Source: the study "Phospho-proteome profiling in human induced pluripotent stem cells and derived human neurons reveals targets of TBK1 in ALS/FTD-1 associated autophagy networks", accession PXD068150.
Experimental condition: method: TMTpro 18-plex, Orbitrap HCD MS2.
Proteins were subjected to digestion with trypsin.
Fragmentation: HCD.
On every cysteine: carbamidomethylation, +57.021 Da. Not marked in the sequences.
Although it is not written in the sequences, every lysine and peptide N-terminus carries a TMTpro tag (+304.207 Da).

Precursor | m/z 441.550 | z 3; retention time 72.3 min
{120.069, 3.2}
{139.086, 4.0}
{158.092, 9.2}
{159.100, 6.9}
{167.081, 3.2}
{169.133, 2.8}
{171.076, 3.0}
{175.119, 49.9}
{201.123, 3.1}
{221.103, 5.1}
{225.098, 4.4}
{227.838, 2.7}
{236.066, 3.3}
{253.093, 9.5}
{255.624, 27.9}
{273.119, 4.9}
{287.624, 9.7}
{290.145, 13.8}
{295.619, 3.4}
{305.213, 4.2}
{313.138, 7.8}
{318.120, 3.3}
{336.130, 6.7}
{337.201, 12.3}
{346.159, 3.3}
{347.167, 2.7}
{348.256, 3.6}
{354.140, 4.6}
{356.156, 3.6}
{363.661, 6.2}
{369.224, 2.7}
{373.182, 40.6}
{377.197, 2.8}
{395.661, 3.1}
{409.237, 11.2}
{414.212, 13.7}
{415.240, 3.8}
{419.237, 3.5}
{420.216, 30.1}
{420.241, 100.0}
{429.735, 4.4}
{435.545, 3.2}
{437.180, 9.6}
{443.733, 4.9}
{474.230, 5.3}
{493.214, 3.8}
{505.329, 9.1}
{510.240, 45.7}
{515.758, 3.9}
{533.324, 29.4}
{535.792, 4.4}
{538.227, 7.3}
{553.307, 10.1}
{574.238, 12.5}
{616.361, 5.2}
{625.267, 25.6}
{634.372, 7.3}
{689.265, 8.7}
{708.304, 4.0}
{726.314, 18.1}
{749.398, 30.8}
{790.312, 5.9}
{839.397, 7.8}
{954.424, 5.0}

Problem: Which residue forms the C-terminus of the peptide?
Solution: R = arginine.

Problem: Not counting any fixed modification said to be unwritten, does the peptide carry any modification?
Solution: Yes, oxidation on M6.

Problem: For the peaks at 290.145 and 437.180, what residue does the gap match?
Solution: The gap amounts to 147.035; the matching residue is methionine (M) with oxidation at residue mass 147.035.

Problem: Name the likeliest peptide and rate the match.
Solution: DITDHM(+15.99)DR (confidence 99%)

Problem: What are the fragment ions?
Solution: 158.092 [y1-NH3] | 175.119 [y1] | 225.098 [int(DH-CO)] | 253.093 [int(DH)] | 255.624 [y4-CH4SO++] | 273.119 [y2-NH3] | 287.624 [y4++] | 290.145 [y2] | 305.213 [cleaved tag] | 336.130 [y5-H2O++] | 354.140 [int(TDH)] | 363.661 [y6-CH4SO++] | 373.182 [y3-CH4SO] | 395.661 [y6++] | 420.216 [prec-CH4SO+++] | 420.241 [b1] | 435.545 [prec-H2O+++] | 437.180 [y3] | 443.733 [b5++] | 505.329 [a2] | 510.240 [y4-CH4SO] | 533.324 [b2] | 574.238 [y4] | 616.361 [b3-H2O] | 625.267 [y5-CH4SO] | 634.372 [b3] | 689.265 [y5] | 726.314 [y6-CH4SO] | 749.398 [b4] | 790.312 [y6] | 839.397 [y7-CH4SO]